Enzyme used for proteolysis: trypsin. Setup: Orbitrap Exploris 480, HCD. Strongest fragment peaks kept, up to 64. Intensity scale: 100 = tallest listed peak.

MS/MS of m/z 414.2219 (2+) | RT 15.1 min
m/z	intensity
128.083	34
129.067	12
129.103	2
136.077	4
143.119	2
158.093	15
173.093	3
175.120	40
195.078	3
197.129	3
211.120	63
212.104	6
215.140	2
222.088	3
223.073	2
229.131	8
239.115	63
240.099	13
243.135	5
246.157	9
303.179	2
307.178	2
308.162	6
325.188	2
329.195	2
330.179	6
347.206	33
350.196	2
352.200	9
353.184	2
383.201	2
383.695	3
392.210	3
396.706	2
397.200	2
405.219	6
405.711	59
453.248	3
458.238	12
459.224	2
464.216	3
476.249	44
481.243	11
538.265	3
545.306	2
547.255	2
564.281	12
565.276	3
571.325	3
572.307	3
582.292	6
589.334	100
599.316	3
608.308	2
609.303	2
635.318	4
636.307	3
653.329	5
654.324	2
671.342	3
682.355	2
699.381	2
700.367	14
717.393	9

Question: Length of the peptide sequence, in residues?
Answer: It has 7 residues.

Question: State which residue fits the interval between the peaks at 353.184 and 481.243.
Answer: The distance between the peaks is 128.059, which fits the residue mass of glutamine (Q), 128.059.

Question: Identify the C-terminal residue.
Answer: Arginine, i.e. R.

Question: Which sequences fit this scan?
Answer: [Gln->pyro-Glu]-QQLQTAR (0.95)

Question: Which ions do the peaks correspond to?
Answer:
175.120	y1
246.157	y2
347.206	y3
240.099	b2
353.184	b3
481.243	b4
582.292	b5
653.329	b6
158.093	y1-NH3
229.131	y2-NH3
329.195	y3-H2O
330.179	y3-NH3
458.238	y4-NH3
571.325	y5-NH3
699.381	y6-NH3
350.196	y6-NH3++
222.088	b2-H2O
223.073	b2-NH3
464.216	b4-NH3
564.281	b5-H2O
635.318	b6-H2O
636.307	b6-NH3
212.104	a2
325.188	a3
453.248	a4
405.219	precursor-H2O++
405.711	precursor-NH3++

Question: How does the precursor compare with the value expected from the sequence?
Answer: The m/z should be 414.2221 in theory, so the error is -0.6 ppm.

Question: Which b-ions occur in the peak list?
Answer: b2, b3, b4, b5 and b6.